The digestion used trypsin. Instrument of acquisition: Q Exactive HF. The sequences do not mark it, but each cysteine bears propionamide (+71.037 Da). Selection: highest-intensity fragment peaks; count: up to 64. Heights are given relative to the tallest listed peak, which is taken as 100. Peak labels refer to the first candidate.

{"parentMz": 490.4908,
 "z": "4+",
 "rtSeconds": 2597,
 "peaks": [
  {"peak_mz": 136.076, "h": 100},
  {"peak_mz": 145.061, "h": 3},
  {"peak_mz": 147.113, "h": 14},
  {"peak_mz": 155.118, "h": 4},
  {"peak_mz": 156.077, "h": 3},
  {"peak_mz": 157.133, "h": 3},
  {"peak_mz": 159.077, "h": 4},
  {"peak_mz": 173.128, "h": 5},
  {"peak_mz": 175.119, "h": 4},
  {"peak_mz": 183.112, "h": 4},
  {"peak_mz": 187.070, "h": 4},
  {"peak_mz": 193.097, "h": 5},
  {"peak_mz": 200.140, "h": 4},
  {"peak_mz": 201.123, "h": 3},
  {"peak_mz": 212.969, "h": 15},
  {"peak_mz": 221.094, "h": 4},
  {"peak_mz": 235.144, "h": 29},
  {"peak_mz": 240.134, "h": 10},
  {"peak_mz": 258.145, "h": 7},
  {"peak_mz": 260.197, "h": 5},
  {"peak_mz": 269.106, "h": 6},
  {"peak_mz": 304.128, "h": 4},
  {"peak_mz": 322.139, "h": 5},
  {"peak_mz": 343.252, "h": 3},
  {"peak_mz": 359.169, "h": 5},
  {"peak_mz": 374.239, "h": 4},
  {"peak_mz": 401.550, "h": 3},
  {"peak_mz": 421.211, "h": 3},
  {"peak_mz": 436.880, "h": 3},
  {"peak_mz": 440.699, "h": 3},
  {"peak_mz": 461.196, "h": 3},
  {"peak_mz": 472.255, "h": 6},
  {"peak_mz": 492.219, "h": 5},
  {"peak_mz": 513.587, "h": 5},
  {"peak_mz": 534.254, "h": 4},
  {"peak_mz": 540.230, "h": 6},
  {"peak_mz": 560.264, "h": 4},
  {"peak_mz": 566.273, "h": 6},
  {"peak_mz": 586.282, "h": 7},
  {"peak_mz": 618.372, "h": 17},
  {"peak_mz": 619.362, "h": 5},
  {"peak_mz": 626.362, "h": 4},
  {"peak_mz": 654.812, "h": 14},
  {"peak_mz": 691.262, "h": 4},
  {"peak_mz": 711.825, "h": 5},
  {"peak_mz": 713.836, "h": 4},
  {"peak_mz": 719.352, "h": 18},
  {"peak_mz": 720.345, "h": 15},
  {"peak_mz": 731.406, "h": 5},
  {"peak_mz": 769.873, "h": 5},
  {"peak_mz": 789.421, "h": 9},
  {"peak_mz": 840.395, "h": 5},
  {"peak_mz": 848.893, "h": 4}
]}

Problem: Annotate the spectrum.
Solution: {"immonium Y": 136.076, "y1": 147.113, "int GT": 159.077, "int TV-CO": 173.128, "int TV-H2O": 183.112, "int YG-CO": 193.097, "int TV": 201.123, "int YG": 221.094, "a2": 235.144, "int GTV-H2O": 240.134, "int GTV": 258.145, "y2": 260.197, "int MH": 269.106, "int YGT-H2O": 304.128, "int YGT": 322.139, "int NPF": 359.169, "y3": 374.239, "b4": 421.211, "y11(3+)": 436.880, "int PFNL": 472.255, "y13(3+)": 513.587, "y15(3+)": 566.273, "y10(2+)": 586.282, "y5": 618.372, "y11(2+)": 654.812, "y12-NH3(2+)": 711.825, "y12(2+)": 720.345, "y13(2+)": 769.873, "y7": 789.421, "y15-NH3(2+)": 840.395, "y15(2+)": 848.893}

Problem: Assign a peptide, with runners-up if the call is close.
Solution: VYGTVMHMNHGNPFNLK [0.99]

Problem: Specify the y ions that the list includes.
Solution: y1, y2, y3, y5, y7, y10, y11, y12, y13 and y15.

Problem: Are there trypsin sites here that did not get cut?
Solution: Zero missed sites.

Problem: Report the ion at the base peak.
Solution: m/z 136.076 is labelled immonium Y, which refers to the immonium ion of tyrosine.

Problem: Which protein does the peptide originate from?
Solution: Glycine N-acyltransferase (GLYAT, Q2KIR7), residues 27 to 43 (other genes whose proteins hold it: 1).